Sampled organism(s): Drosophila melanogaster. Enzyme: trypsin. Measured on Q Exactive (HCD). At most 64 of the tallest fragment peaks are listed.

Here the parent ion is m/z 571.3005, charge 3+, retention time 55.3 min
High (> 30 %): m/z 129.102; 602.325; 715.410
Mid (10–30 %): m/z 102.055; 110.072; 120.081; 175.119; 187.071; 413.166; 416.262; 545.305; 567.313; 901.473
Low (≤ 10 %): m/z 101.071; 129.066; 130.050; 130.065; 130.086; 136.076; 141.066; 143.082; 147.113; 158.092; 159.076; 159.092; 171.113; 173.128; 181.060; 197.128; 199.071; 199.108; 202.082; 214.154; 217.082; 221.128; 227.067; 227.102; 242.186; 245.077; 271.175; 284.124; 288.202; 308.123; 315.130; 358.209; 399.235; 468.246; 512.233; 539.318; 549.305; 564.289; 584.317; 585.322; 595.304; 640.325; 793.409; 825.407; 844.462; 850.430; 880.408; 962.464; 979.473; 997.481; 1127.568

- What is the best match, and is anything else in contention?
  EDLKVPEGELGEQLR
Estimated confidence: 99%

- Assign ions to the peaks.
  101.071 (Imm-Q), 102.055 (a1), 158.092 (y1-NH3), 159.076 (internal-EG-CO), 171.113 (internal-LG), 175.119 (y1), 187.071 (internal-EG), 197.128 (internal-VP), 199.108 (internal-PE-CO), 217.082 (a2), 227.067 (b2-H2O), 227.102 (internal-PE), 242.186 (internal-LK), 245.077 (b2), 271.175 (y2-NH3), 284.124 (internal-PEG), 288.202 (y2), 315.130 (internal-GEQ), 358.209 (y6 2+), 399.235 (y3-NH3), 413.166 (internal-PEGE), 416.262 (y3), 468.246 (b4-H2O), 545.305 (y4), 564.289 (y10 2+), 567.313 (b5-H2O), 584.317 (y5-H2O), 585.322 (b5), 602.325 (y5), 715.410 (y6), 793.409 (b7-H2O), 850.430 (b8-H2O), 901.473 (y8), 979.473 (b9-H2O), 997.481 (b9), 1127.568 (y10)

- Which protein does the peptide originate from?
  Eukaryotic translation initiation factor 5A (eEF5, Q9GU68), residues 112 to 126.